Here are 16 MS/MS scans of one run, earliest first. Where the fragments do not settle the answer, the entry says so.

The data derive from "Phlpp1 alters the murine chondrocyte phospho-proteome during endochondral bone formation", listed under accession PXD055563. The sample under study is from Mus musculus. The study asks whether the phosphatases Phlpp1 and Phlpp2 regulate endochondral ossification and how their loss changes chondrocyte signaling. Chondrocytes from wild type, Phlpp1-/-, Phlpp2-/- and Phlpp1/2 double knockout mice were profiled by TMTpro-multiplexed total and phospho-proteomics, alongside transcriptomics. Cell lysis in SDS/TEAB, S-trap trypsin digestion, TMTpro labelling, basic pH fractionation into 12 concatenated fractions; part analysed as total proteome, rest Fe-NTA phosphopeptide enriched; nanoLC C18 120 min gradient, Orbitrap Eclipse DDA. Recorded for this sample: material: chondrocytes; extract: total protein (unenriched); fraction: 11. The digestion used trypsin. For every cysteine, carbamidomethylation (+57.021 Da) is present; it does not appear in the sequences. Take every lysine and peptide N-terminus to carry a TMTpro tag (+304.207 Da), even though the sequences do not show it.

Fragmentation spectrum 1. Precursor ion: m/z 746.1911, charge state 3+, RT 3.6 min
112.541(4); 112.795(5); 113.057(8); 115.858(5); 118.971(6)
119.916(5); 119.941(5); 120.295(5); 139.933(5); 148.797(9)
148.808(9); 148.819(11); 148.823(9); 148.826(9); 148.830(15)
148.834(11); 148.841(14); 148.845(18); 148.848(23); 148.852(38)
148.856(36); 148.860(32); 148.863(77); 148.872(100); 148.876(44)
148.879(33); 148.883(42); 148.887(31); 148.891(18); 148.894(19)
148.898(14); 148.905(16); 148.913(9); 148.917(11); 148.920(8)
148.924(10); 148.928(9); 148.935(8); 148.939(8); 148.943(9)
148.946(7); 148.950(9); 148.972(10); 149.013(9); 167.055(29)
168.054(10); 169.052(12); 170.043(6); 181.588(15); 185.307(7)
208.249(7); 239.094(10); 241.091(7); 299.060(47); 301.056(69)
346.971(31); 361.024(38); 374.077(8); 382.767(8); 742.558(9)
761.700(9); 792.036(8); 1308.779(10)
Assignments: no assignments
Match: unidentified

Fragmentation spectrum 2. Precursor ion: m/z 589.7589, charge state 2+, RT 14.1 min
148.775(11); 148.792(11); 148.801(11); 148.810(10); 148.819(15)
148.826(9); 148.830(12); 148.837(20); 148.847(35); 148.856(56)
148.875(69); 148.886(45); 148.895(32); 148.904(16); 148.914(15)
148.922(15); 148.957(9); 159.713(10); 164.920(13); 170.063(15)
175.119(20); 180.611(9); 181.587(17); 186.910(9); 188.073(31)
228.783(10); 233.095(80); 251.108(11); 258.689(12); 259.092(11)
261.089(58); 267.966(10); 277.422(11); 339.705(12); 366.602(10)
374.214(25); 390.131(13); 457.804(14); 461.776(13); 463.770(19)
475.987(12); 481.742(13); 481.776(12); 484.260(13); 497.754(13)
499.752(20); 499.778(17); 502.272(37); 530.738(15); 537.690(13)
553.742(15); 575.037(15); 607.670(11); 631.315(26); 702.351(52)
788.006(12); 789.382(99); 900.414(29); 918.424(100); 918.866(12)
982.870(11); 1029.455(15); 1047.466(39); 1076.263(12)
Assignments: no assignments
Match: not identified

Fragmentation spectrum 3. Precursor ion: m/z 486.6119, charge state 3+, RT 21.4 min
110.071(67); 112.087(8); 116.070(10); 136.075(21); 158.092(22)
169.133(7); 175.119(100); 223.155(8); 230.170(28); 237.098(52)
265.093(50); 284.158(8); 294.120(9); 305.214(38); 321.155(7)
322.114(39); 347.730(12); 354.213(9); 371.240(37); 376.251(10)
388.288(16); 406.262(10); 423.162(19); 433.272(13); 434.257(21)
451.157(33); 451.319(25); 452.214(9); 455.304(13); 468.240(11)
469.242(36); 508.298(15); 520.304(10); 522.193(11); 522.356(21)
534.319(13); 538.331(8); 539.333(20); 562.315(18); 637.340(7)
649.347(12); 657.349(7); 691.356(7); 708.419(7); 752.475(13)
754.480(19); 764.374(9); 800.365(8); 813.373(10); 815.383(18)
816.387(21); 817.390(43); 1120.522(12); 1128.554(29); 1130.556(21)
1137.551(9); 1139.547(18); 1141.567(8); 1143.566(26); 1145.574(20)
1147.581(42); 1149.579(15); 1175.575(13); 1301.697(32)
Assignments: 112.087 [R-NH3 immonium], 158.092 [y1-NH3], 175.119 [y1], 305.214 [intact tag], 347.730 [y3++], 433.272 [b1], 520.304 [b2], 649.347 [b3], 764.374 [b4]
Match: QSEDSKR - 45%
Apparently also in the isolation window: EQEEEHPVR (3+, m/z 486.25): 371.240 [y3], 508.298 [y4], 562.315 [b2], 637.340 [y5], 691.356 [b3]

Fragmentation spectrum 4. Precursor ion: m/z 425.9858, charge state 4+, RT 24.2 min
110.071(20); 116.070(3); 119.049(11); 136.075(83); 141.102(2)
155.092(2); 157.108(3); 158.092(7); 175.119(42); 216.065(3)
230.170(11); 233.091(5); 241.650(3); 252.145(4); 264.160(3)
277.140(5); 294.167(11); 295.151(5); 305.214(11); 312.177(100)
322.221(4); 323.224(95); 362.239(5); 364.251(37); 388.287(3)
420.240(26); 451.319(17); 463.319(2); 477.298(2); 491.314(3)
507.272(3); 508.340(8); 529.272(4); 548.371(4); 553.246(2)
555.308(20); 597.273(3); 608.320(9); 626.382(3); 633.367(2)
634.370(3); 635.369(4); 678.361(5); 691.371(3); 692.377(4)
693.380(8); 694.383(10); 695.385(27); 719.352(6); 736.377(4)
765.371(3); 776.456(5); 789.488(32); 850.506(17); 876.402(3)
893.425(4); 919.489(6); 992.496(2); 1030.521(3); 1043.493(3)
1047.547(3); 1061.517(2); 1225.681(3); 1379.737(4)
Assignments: no assignments
Match: no reliable match

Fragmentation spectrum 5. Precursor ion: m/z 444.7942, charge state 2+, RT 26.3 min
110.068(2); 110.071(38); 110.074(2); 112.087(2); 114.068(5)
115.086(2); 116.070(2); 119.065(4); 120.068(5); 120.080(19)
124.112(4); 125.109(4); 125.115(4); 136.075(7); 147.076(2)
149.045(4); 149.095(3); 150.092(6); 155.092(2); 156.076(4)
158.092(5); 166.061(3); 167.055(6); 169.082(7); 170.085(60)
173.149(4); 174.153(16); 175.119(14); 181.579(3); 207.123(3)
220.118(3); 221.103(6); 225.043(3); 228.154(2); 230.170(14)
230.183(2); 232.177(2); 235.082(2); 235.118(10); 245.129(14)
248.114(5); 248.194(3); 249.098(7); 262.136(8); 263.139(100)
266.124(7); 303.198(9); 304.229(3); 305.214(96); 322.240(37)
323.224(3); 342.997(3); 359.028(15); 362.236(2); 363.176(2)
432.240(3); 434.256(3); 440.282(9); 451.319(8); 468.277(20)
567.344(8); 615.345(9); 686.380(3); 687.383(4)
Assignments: no assignments
Match: unassigned

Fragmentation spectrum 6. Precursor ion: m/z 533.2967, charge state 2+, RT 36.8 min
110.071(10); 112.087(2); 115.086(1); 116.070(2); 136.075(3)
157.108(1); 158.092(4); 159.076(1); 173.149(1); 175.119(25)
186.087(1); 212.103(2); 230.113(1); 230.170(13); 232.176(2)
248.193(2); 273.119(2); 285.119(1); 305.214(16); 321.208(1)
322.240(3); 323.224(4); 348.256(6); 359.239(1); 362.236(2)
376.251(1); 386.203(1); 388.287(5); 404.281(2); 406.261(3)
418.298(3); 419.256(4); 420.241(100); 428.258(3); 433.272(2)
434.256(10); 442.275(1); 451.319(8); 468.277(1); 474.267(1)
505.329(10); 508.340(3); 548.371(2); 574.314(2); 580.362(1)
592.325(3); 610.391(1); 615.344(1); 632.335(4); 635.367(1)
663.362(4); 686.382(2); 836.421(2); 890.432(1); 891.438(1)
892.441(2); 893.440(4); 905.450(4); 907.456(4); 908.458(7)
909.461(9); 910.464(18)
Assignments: no assignments
Match: none found

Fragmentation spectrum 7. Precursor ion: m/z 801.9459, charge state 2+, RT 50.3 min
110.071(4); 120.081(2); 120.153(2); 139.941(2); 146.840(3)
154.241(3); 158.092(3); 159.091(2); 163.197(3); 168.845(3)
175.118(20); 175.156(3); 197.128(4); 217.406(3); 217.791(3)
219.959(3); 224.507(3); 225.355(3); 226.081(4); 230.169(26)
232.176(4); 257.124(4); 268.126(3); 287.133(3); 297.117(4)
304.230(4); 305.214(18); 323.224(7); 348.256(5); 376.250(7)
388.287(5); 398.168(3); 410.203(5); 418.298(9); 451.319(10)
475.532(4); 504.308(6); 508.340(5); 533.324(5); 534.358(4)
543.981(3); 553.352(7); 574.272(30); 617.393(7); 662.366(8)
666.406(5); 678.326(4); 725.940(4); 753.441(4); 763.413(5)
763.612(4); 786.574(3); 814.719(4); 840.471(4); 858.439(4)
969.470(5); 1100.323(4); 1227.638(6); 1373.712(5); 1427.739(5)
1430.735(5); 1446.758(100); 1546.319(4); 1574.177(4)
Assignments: 305.214 [intact tag], 418.298 [b1], 451.319 [y1], 508.340 [y2], 533.324 [b2], 662.366 [b3], 666.406 [y4], 753.441 [y5], 763.413 [b4], 840.471 [y6]
Match: LDETSSGTGK - 90%
Mods: only the fixed ones
Elemental formula: C55[13C]14H117N13[15N]4O25
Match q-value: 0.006

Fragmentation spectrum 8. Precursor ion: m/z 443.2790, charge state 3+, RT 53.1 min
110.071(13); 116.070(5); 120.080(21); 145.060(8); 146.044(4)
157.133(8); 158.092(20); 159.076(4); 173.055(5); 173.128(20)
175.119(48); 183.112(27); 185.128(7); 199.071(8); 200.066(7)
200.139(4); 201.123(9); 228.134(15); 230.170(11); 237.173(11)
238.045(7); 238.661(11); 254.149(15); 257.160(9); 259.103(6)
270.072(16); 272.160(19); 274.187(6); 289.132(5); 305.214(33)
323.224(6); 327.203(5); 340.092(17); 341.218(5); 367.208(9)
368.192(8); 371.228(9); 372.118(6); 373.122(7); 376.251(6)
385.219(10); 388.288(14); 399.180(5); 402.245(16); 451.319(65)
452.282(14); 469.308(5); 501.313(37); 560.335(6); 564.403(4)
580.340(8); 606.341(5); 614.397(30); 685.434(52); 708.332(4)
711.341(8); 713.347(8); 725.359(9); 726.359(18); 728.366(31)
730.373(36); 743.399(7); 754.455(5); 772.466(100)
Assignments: no assignments
Match: unknown

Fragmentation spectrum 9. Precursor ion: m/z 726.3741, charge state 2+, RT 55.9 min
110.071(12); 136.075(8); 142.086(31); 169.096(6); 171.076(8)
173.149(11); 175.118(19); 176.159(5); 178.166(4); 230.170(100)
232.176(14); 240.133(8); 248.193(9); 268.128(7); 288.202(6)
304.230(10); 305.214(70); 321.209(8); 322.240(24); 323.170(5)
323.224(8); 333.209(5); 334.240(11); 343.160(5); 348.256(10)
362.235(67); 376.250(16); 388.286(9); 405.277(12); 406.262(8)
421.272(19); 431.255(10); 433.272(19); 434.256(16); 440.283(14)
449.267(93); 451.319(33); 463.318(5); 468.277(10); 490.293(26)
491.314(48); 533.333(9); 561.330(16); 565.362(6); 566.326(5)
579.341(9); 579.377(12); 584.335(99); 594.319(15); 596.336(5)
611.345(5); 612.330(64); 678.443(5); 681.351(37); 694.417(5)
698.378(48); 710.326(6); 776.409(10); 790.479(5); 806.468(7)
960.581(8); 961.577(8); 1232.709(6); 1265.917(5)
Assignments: no assignments
Match: no confident match

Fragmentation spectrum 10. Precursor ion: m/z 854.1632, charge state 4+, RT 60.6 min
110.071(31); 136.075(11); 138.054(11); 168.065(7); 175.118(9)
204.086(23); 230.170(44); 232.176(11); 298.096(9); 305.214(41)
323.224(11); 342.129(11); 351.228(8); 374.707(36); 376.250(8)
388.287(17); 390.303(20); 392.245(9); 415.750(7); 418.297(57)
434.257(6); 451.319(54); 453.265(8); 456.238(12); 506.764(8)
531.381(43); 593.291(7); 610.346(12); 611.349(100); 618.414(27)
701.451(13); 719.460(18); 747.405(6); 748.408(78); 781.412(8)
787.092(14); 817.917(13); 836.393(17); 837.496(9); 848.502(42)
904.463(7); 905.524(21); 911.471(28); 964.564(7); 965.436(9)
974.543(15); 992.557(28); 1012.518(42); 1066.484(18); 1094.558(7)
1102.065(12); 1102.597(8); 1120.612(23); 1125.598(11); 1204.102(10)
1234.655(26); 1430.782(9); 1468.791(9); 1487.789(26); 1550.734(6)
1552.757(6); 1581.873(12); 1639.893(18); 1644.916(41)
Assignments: 305.214 [intact tag], 434.257 [b1], 451.319 [y1], 453.265 [y5++], 817.917 [y13++], 836.393 [b5], 905.524 [y5], 965.436 [b6], 1066.484 [b7]
Match: EGDTEETPEDSLTAGGDTGGREPVEEK - 90%
Mods: only the fixed ones
Elemental formula: C128[13C]14H227N33[15N]4O59
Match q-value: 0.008
Taxon: Mus musculus

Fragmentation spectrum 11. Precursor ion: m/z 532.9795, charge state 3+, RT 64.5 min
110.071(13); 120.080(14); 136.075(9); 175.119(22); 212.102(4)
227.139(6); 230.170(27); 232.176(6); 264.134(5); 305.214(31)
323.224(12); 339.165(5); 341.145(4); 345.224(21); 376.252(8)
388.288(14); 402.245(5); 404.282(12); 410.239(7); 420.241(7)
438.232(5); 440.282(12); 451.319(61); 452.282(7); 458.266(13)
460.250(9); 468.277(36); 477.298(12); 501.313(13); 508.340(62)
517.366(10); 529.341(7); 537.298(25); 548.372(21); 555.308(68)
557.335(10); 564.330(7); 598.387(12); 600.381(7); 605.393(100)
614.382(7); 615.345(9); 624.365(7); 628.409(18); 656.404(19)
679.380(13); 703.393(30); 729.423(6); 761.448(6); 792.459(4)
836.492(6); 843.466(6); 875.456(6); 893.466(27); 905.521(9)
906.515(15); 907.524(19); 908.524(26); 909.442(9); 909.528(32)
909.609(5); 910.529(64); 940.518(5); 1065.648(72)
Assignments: 136.075 [Y immonium], 305.214 [intact tag], 339.165 [int PPSG], 438.232 [int PPSGV], 440.282 [a1], 451.319 [y1], 468.277 [b1], 508.340 [y2], 537.298 [b2-H2O], 555.308 [b2], 605.393 [y3], 624.365 [a3], 875.456 [b6-H2O], 893.466 [b6]
Match: YSPPSGVPGK - 95%
Mods: only the fixed ones
Elemental formula: C61[13C]14H119N13[15N]4O20
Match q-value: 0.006
Taxon: Mus musculus

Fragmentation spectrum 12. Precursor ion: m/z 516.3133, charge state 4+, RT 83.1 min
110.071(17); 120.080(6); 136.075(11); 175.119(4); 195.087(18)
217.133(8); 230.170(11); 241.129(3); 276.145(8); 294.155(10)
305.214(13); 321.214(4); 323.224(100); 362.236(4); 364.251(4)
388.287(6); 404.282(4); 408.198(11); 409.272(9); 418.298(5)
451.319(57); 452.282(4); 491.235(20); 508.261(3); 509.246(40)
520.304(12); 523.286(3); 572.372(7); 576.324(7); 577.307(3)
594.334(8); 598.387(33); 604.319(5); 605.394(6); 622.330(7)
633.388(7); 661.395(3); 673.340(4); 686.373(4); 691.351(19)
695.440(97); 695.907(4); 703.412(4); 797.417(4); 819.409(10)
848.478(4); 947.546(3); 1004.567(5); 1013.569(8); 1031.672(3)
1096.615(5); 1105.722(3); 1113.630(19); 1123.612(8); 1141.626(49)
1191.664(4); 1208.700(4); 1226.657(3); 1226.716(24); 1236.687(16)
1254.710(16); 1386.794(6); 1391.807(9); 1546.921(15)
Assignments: 110.071 [H immonium], 120.080 [F immonium], 305.214 [intact tag], 451.319 [y1], 598.387 [y2], 695.440 [y3], 1013.569 [b7], 1113.630 [a8], 1123.612 [b8-H2O], 1141.626 [b8], 1226.716 [a9], 1254.710 [b9], 1546.921 [y11-NH3]
Match: HGVNTISQIIPFK - 90%
Mods: only the fixed ones
Elemental formula: C83[13C]14H158N20[15N]4O24
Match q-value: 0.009
Taxon: Mus musculus

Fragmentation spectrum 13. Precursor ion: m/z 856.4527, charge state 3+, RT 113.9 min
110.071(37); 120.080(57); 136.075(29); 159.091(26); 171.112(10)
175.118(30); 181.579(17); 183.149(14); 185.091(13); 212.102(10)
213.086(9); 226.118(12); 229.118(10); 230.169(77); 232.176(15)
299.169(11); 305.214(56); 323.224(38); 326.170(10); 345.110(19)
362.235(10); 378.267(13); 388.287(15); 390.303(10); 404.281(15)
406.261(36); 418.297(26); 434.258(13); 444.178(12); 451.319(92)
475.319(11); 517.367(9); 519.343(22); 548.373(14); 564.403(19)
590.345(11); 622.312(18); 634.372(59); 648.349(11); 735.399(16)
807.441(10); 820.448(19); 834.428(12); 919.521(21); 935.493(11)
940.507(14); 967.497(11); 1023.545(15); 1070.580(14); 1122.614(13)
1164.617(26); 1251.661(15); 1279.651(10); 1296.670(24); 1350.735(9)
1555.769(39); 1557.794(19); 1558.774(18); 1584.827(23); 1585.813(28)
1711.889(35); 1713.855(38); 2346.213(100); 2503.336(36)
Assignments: no assignments
Match: none found

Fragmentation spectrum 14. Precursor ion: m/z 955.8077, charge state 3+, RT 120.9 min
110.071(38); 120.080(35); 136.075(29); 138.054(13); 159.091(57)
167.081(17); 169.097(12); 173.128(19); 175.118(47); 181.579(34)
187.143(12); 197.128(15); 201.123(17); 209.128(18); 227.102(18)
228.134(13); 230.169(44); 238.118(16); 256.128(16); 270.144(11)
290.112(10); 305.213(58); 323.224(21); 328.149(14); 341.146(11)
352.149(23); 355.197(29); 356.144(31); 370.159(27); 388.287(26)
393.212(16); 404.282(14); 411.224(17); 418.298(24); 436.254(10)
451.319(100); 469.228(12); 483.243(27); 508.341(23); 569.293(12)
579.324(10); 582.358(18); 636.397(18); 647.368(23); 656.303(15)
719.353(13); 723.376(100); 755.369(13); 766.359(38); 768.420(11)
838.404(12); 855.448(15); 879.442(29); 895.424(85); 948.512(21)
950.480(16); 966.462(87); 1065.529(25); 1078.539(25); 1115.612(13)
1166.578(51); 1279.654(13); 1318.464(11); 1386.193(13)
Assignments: no assignments
Match: not identified

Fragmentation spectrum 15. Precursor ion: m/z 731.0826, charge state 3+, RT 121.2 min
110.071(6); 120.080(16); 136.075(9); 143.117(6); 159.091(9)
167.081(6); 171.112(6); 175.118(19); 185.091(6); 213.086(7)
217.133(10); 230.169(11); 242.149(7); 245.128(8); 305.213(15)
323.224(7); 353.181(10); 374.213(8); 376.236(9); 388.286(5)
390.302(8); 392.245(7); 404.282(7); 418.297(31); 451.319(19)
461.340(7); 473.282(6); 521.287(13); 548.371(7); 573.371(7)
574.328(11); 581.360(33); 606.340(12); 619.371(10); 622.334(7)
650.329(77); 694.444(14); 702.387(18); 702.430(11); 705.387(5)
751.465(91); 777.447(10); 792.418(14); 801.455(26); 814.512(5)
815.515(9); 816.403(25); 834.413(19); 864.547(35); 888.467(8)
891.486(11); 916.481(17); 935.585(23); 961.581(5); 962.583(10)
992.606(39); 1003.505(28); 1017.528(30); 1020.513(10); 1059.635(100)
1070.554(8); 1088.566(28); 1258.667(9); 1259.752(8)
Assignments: 120.080 [F immonium], 175.118 [y1], 305.213 [intact tag], 392.245 [b1], 521.287 [b2], 573.371 [y5], 622.334 [a3], 650.329 [b3], 814.512 [y7], 816.403 [b5-H2O], 834.413 [b5], 891.486 [y16-H2O++], 961.581 [y8], 1020.513 [b7]
Match: SEEPSVSLPFLQTALLR - 95%
Mods: only the fixed ones
Elemental formula: C93[13C]7H164N22[15N]2O30
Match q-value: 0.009
Taxon: Mus musculus
Apparently also in the isolation window: TEAWVLETAGSLWAAQR (3+, m/z 731.73): 374.213 [y3], 606.340 [b3], 792.418 [b4], 888.467 [y8]

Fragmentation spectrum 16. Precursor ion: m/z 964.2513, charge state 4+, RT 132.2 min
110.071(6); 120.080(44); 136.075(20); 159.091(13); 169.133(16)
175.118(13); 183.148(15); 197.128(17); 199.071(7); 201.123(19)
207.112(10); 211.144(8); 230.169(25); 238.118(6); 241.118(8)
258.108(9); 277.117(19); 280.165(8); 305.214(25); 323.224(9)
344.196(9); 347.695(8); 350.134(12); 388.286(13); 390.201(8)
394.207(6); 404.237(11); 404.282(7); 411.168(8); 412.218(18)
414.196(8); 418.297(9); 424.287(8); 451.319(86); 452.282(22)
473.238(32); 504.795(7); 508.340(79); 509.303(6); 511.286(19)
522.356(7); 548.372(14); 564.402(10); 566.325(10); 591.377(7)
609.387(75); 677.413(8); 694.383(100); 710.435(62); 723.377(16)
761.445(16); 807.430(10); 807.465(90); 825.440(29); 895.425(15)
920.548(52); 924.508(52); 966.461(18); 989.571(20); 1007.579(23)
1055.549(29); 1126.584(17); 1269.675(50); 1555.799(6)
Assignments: no assignments
Match: no peptide assigned